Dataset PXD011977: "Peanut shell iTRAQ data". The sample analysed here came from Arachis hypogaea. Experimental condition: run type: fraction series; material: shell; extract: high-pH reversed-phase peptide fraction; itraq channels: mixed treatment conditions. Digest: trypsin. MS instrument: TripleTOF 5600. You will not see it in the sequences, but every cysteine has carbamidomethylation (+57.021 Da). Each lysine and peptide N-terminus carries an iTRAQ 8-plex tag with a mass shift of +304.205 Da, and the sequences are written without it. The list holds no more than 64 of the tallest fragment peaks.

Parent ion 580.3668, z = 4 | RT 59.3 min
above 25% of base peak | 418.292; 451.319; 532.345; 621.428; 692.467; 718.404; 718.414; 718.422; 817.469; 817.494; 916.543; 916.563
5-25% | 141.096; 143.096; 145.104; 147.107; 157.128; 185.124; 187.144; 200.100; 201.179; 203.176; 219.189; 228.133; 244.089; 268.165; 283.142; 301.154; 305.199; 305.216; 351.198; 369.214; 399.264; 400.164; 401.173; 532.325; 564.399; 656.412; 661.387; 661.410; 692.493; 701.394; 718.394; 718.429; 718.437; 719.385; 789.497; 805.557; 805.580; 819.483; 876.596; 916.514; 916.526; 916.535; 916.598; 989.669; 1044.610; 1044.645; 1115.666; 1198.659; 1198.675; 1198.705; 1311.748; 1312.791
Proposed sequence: LNEGVVQATLLALAGLK
Match probability: 99%
PTMs: only the fixed ones | Chemical formula: C91[13C]14H184N26[15N]2O29 | Precursor mass error: +8.0 ppm | Explained intensity: 51% | Cleavages seen: 14 of 16 | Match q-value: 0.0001 | Residues the ladder does not order: A8-L10
Labelled peaks: y1 at 451.319; y2 at 564.399; y3 at 621.428; y4 at 692.467; y5 at 805.557; y6 at 876.596; y7 at 989.669; b1 at 418.292; b2 at 532.345; b3 at 661.387; b4 at 718.404; b5 at 817.469; b6 at 916.543; b7 at 1044.610; b9-H2O at 1198.675; b10-H2O at 1311.748; int(QAT-H2O) at 283.142; int(QAT) at 301.154; int(ATLL) at 399.264; tag ion at 305.216